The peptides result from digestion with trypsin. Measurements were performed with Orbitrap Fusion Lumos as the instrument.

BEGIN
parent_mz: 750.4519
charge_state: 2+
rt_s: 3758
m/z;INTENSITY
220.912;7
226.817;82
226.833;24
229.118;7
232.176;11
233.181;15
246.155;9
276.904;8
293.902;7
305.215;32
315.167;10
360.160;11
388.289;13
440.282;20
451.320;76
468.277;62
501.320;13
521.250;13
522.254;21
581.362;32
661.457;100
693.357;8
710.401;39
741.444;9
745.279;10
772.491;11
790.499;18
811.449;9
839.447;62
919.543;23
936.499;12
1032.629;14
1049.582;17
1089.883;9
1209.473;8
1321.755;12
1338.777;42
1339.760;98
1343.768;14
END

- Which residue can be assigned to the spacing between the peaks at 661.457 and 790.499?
  Delta = 129.042; match: glutamate (E) (residue mass 129.043).

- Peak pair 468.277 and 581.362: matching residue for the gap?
  The residue mass of leucine or isoleucine (L/I) is 113.084, which matches the gap of 113.085.

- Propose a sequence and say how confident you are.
  #1 (+304.21)-YIEEPIK(+304.21)	99%

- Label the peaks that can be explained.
  451.320 [y1], 661.457 [y3], 790.499 [y4], 919.543 [y5], 1032.629 [y6], 468.277 [b1], 581.362 [b2], 710.401 [b3], 839.447 [b4], 936.499 [b5], 1049.582 [b6], 772.491 [y4-18], 440.282 [a1], 811.449 [a4], 741.444 [precursor-18^2], 305.215 [whole tag]

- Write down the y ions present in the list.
  y1, y3, y4, y5 and y6.

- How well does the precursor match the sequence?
  Referenced to the computed m/z of 750.4519, the error is 0.0 ppm.